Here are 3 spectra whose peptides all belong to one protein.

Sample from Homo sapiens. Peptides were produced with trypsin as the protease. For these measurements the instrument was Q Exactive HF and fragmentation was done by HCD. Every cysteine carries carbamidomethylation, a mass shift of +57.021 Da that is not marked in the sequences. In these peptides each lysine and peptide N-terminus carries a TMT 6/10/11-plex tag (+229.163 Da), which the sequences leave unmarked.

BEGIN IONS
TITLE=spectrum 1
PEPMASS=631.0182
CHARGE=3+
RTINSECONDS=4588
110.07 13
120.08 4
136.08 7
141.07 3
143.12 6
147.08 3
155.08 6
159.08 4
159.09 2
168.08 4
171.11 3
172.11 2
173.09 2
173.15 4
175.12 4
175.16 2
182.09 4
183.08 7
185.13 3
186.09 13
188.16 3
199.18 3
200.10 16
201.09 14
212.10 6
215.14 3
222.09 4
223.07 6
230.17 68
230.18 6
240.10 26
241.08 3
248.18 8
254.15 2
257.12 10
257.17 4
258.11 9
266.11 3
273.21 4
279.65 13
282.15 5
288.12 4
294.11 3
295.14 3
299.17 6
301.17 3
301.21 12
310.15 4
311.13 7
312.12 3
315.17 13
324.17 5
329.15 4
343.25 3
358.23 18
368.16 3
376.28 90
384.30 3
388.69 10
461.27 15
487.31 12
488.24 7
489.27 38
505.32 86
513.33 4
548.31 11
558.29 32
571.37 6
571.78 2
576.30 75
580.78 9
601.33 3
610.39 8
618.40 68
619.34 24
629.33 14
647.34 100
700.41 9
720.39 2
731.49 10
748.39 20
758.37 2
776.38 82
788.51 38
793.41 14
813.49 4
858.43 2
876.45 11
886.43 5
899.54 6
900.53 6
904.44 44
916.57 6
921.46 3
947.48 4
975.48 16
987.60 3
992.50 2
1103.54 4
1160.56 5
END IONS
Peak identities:
376.28: y1+ +K
505.32: y2+ +E
618.40: y3+ +L
731.49: y4+ +L
788.51: y5+ +G
916.57: y6+ +Q
987.60: y7+ +A
301.21: b1+ +A
358.23: b2+ +G
489.27: b3+ +M
576.30: b4+ +S
647.34: b5+ +A
776.38: b6+ +E
904.44: b7+ +Q
975.48: b8+ +A
1103.54: b9+ +Q
1160.56: b10+ +G
487.31: y2-H2O+
899.54: y6-NH3+
558.29: b4-H2O+
629.33: b5-H2O+
758.37: b6-H2O+
886.43: b7-H2O+
273.21: a1+
461.27: a3+
548.31: a4+
619.34: a5+
748.39: a6+
876.45: a7+
947.48: a8+
141.07: int. SA-H2O
143.12: int. GL-CO
159.08: int. SA
171.11: int. GL
172.11: int. QA-CO
173.09: int. AE-CO
183.08: int. AE-H2O
186.09: int. QG
200.10: int. QA
201.09: int. AE
240.10: int. EQ-H2O
257.12: int. AQG
258.11: int. EQ
288.12: int. SAE
299.17: int. QGL
311.13: int. AEQ-H2O
329.15: int. AEQ
230.17: whole tag
Candidate peptides:
* AGMSAEQAQGLLEK, 0.99

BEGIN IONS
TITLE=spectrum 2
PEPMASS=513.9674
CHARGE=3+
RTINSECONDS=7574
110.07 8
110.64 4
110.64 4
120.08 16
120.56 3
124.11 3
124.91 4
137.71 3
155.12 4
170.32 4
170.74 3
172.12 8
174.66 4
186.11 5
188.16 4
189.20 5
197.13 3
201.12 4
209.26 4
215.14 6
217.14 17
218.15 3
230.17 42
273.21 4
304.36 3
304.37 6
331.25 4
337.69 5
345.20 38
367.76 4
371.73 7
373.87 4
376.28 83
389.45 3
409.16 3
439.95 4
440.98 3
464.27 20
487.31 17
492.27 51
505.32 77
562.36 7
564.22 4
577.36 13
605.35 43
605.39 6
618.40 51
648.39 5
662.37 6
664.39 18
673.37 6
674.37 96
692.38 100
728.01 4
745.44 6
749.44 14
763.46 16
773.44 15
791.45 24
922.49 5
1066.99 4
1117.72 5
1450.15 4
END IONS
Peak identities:
376.28: y1+ +K
505.32: y2+ +E
618.40: y3+ +L
749.44: y4+ +M
345.20: b1+ +D
492.27: b2+ +F
605.35: b3+ +L
692.38: b4+ +S
791.45: b5+ +V
922.49: b6+ +M
487.31: y2-H2O+
674.37: b4-H2O+
773.44: b5-H2O+
464.27: a2+
577.36: a3+
664.39: a4+
763.46: a5+
201.12: int. LS
120.08: F immonium
230.17: whole tag
Candidate peptides:
* DFLSVMLEK, 0.99

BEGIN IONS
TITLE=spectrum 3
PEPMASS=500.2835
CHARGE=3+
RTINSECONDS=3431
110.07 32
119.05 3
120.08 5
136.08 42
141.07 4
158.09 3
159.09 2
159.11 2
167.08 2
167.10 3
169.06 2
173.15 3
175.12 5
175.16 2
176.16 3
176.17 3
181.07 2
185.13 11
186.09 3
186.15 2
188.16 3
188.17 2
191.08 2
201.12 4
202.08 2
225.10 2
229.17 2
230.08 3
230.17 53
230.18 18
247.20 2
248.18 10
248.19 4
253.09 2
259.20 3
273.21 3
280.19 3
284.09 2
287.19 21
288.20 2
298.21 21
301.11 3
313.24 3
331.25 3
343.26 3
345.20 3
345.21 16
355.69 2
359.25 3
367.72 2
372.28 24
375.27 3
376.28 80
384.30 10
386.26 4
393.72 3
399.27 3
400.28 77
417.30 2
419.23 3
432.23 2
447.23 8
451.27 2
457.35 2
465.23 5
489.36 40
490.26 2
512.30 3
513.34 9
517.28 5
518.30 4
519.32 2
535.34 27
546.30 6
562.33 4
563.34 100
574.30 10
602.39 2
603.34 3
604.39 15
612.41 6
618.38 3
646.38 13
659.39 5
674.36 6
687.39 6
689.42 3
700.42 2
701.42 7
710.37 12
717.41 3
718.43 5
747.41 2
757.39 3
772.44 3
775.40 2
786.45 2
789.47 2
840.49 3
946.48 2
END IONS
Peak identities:
376.28: y1+ +K
489.36: y2+ +L
604.39: y3+ +D
718.43: y4+ +N
789.47: y5+ +A
287.19: b1+ +G
400.28: b2+ +L
563.34: b3+ +Y
710.37: b4+ +M[+15.9949]
359.25: y1-NH3+
700.42: y4-H2O+
772.44: y5-NH3+
646.38: b4-CH4SO+
717.41: b5-CH4SO+
946.48: b7-CH4SO+
259.20: a1+
372.28: a2+
535.34: a3+
158.09: int. AN-CO
186.09: int. AN
202.08: int. ND-CO
230.08: int. ND
301.11: int. AND
136.08: Y immonium
230.17: whole tag
Candidate peptides:
* GLYM[+15.9949]ANDLK, 0.99

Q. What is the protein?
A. Glutathione S-transferase kappa 1 (GSTK1, Q9Y2Q3).

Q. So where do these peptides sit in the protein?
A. GLYMANDLK (63-71), DFLSVMLEK (86-94), AGMSAEQAQGLLEK (145-158).

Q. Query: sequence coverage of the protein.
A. That is 32 of 226 residues, so 14%.